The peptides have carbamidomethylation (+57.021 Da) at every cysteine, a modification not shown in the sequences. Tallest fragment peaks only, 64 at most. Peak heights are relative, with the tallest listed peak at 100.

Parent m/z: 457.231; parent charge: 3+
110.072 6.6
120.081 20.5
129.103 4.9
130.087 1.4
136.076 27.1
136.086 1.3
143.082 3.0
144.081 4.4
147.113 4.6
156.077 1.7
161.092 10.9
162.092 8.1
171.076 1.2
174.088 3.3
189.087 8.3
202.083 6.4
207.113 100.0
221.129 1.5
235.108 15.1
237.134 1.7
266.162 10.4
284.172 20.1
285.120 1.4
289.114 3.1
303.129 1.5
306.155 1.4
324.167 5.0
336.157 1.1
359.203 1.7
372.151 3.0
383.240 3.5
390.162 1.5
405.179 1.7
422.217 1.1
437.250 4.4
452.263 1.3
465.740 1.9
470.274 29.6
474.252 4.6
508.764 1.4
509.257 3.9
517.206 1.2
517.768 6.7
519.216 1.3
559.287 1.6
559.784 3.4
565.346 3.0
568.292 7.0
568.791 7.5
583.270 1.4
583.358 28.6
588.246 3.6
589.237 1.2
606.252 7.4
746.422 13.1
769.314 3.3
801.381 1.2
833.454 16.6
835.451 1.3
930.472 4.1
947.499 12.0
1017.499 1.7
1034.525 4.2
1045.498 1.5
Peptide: SFTSNSYLSVHK (0.99)
Modified residues: none | Calculated mass: 1368.6674 Da | Protein: Zinc finger protein 558 (ZNF558, Q96NG5) | Position in protein: 384-395 | Precursor neutral mass: 1368.671 Da | Stretches of unproven order: S1-F2
Explained peaks: imm. H at 110.072 | imm. F at 120.081 | y1-H2O at 129.103 | y1-NH3 at 130.087 | imm. Y at 136.076 | y1 at 147.113 | int. TS-CO at 161.092 | int. TS-H2O at 171.076 | int. SN-CO at 174.088 | int. TS at 189.087 | int. SN at 202.083 | a2 at 207.113 | b2 at 235.108 | int. VH at 237.134 | y2-H2O at 266.162 | y2 at 284.172 | int. TSN-H2O at 285.120 | int. SNS at 289.114 | int. TSN at 303.129 | int. SVH-H2O at 306.155 | int. SVH at 324.167 | b3 at 336.157 | y3 at 383.240 | int. TSNS at 390.162 | b4-H2O at 405.179 | int. LSVH at 437.250 | y4-H2O at 452.263 | y8-NH3++ at 465.740 | y4 at 470.274 | y8++ at 474.252 | y9-H2O++ at 508.764 | y9-NH3++ at 509.257 | y9++ at 517.768 | b5-H2O at 519.216 | y10-H2O++ at 559.287 | y10-NH3++ at 559.784 | y5-H2O at 565.346 | y10++ at 568.292 | y10++ iso1 at 568.791 | y5 at 583.358 | b6-H2O at 606.252 | y6 at 746.422 | b7-H2O at 769.314 | y7 at 833.454 | y8-NH3 at 930.472 | y8 at 947.499 | y9-NH3 at 1017.499 | y9 at 1034.525

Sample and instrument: The sample originates from Homo sapiens. Proteins were subjected to digestion with trypsin. Note that fragmentation was by HCD.